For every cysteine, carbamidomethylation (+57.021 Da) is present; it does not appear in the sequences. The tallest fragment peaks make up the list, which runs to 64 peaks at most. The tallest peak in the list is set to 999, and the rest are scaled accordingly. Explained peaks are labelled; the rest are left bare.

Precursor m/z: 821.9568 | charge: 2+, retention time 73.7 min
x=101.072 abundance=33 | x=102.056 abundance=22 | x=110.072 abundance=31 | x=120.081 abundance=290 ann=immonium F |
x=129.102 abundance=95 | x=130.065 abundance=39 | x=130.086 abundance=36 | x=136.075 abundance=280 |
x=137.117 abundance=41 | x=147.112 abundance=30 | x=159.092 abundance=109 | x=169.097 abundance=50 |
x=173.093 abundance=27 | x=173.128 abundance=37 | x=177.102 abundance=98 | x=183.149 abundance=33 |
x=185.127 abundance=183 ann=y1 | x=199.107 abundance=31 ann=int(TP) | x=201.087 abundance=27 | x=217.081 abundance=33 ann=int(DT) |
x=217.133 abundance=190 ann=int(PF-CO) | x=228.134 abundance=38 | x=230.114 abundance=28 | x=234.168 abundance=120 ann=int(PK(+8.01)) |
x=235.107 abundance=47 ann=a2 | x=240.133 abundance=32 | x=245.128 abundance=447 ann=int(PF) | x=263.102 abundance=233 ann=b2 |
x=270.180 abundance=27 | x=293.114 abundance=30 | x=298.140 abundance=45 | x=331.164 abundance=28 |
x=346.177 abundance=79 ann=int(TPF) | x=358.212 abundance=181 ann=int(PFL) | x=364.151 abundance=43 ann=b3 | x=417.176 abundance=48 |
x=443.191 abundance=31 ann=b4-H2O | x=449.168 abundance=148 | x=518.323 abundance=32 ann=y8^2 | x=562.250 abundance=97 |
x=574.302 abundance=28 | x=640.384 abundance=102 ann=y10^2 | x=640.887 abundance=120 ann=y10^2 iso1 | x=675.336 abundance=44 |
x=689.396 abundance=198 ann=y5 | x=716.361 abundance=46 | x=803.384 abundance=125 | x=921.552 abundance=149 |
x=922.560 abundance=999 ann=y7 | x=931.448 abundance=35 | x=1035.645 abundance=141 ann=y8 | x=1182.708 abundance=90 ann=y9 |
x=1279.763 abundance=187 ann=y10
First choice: FDTPFLPK(+8.01)PLFFR(+10.01)
ID confidence: 99%
Modifications: a heavy SILAC label on K8 and a heavy SILAC label on R13
Error: -2.9 ppm
Intensity explained: 66%
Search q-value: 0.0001
Order not shown by the fragments: F1-D2, P7-K8, P9-F12

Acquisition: The analysed material came from Homo sapiens. Digestion: trypsin. Measured on Q Exactive (HCD).